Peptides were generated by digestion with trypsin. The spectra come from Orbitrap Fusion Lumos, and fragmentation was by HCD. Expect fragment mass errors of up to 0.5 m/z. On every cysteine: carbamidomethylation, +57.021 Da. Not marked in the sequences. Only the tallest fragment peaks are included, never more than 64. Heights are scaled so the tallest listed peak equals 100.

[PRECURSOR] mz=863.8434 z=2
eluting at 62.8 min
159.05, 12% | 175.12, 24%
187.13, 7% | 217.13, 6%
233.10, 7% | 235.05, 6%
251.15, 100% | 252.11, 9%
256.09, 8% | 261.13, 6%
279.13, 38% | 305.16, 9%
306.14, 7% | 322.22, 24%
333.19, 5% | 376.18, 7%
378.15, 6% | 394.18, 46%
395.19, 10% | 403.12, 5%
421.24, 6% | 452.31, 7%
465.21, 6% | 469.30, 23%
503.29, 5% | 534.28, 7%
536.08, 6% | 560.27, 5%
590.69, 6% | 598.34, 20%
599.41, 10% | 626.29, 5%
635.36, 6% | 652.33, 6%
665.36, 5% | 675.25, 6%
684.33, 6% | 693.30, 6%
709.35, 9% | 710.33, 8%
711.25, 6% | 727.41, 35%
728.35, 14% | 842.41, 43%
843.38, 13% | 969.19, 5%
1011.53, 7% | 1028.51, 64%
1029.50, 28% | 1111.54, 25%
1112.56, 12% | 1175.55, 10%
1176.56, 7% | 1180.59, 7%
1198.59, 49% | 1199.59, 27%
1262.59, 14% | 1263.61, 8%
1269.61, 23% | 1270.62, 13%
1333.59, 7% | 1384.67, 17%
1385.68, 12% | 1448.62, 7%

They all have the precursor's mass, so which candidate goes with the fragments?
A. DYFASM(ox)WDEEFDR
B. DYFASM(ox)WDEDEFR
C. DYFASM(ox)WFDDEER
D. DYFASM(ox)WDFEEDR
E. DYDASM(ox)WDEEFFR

E, peptide DYDASM(ox)WDEEFFR.

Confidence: 99%
Fragment assignments: 175.12 -> y1, 322.22 -> y2, 469.30 -> y3, 598.34 -> y4, 727.41 -> y5, 842.41 -> y6, 1028.51 -> y7, 1175.55 -> y8, 1262.59 -> y9, 1333.59 -> y10, 1448.62 -> y11, 279.13 -> b2, 394.18 -> b3, 465.21 -> b4, 305.16 -> y2-NH3, 452.31 -> y3-NH3, 709.35 -> y5-H2O, 1011.53 -> y7-NH3, 261.13 -> b2-H2O, 376.18 -> b3-H2O, 534.28 -> b5-H2O, 1111.54 -> b9-H2O, 251.15 -> a2, 159.05 -> W immonium, 395.19 -> b3 M+1, 599.41 -> y4 M+1, 728.35 -> y5 M+1, 843.38 -> y6 M+1, 1029.50 -> y7 M+1, 1112.56 -> b9-H2O M+1, 1176.56 -> y8 M+1, 1263.61 -> y9 M+1